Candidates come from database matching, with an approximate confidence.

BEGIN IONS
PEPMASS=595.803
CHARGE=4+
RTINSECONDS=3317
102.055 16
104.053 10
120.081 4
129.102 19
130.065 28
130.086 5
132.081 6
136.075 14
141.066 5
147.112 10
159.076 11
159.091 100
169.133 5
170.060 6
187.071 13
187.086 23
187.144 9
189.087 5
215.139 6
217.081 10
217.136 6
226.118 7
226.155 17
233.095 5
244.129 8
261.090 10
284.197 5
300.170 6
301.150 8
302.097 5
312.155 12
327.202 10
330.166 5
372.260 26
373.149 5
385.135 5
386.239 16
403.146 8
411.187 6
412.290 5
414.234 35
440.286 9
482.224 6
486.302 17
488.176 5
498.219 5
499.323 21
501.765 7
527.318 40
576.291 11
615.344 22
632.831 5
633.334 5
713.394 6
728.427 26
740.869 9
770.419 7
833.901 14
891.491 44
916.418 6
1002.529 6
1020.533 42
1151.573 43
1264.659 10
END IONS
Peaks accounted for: 159.091 is immonium W, 891.491 is y7, 1151.573 is y9, 1020.533 is y8, 728.427 is y6, 372.260 is y3, 615.344 is y5, 129.102 is y1-H2O, 226.155 is int. PK, 486.302 is y4, 102.055 is immonium E, 136.075 is immonium Y, 187.071 is int. GE, 576.291 is y9++, 159.076 is int. GE-CO, 104.053 is immonium M, 261.090 is int. ME, 1264.659 is y10, 147.112 is y1, 187.144 is int. IT-CO, 226.118 is b2-NH3, 501.765 is y8-H2O++, 215.139 is int. IT, 1002.529 is y8-H2O, 233.095 is int. ME-CO, 130.086 is y1-NH3, 373.149 is int. WGE, 633.334 is y10++ isotope, 632.831 is y10++
Best hit: NKGITWGEETLMEYLENPKK
Assignment confidence: 99%
Calculated monoisotopic mass: 2379.1780 Da; Cleavages seen: 9 of 19; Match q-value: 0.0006; Taxon: Bos taurus; Residues the ladder does not order: N1-T10, P18-K19

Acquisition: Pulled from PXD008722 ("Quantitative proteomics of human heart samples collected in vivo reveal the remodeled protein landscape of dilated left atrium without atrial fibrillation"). Source organism: Homo sapiens. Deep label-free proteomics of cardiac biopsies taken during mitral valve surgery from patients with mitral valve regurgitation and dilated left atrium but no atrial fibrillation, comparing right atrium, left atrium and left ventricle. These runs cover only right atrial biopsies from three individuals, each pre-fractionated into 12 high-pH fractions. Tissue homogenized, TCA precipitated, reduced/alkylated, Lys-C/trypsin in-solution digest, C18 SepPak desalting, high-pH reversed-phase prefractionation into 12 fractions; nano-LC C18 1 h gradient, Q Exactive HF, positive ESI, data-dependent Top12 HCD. The digestion used trypsin. The peptide ions were fragmented by HCD.